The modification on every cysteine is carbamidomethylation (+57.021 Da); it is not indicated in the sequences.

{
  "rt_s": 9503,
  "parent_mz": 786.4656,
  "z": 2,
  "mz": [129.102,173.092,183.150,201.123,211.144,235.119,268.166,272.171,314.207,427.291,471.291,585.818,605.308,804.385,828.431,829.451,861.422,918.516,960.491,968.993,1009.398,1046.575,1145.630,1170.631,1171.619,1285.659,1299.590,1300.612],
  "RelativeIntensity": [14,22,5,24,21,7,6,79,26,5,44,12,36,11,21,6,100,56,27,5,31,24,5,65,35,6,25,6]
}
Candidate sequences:
1. SLLLVQPGQVFSRK (90%)
Error: -1.8 ppm
Cleavages seen: 5 of 13
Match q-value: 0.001
Measured neutral mass: 1570.917 Da
Peak labels: y(1)-H2O (129.102) | b(2) (201.123) | b(3) (314.207) | b(4) (427.291) | y(8) (918.516) | y(9) (1046.575)

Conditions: Organism: Pseudomonas putida KT2440. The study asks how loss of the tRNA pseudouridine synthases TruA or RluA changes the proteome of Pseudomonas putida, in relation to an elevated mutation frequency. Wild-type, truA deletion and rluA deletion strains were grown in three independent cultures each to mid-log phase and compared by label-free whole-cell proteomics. The sample: strain: PaW85 (KT2440 isogenic); material: whole cells; genotype: wild type; medium: M9 glucose + casamino acids; time: mid-log phase. The digest was prepared with trypsin. The experiment used LTQ Orbitrap XL as its mass spectrometer.